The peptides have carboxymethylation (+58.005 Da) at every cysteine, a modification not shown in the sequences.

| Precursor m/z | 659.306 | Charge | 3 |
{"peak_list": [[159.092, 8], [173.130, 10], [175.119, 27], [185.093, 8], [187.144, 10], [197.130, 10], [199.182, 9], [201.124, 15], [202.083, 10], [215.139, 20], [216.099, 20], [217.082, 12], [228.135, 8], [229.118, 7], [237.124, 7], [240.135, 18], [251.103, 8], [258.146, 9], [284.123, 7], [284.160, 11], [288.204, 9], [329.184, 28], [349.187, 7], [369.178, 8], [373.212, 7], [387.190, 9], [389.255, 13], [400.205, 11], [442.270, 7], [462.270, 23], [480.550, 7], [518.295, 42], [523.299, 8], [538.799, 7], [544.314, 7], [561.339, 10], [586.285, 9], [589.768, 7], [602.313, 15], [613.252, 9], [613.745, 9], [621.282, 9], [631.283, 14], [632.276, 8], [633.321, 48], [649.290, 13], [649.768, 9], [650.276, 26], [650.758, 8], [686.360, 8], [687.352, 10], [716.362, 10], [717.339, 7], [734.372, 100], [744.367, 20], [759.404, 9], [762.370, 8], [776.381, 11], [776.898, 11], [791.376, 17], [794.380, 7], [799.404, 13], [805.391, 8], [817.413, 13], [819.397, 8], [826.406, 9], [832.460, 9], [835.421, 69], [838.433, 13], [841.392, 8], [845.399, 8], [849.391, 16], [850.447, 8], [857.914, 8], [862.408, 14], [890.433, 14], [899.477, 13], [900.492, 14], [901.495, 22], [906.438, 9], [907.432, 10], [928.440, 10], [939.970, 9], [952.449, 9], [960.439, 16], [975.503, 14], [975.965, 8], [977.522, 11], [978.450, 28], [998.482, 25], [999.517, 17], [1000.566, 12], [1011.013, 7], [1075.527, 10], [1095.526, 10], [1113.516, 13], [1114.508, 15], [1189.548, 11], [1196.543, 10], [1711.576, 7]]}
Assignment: EKEFDITDYTTDETLR (99%)
Chemical formula: C85H130N20O34 | Matched intensity: 40% | Backbone bonds with an ion: 13 of 15 | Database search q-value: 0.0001 | Residues the ladder does not order: E1-K2, F4-D5
Fragment matches:
175.119  y1
185.093  b3-H2O++
240.135  b2-H2O
258.146  b2
288.204  y2
369.178  b3-H2O
387.190  b3
389.255  y3
518.295  y4
631.283  b5-H2O
633.321  y5
649.290  b5
716.362  y6-H2O
717.339  y6-NH3
734.372  y6
744.367  b6-H2O
762.370  b6
817.413  y7-H2O
835.421  y7
845.399  b7-H2O
960.439  b8-H2O
978.450  b8
998.482  y8
1113.516  y9
1196.543  y10-H2O

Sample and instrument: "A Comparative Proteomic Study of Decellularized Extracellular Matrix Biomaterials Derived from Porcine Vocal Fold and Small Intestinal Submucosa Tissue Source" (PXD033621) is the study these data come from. Source organism: Sus scrofa. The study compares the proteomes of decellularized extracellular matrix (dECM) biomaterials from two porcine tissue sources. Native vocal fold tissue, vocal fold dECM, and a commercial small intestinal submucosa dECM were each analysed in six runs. Sample details: material: vocal fold; treatment: decellularized. The protease here was trypsin. Measured on Orbitrap Fusion.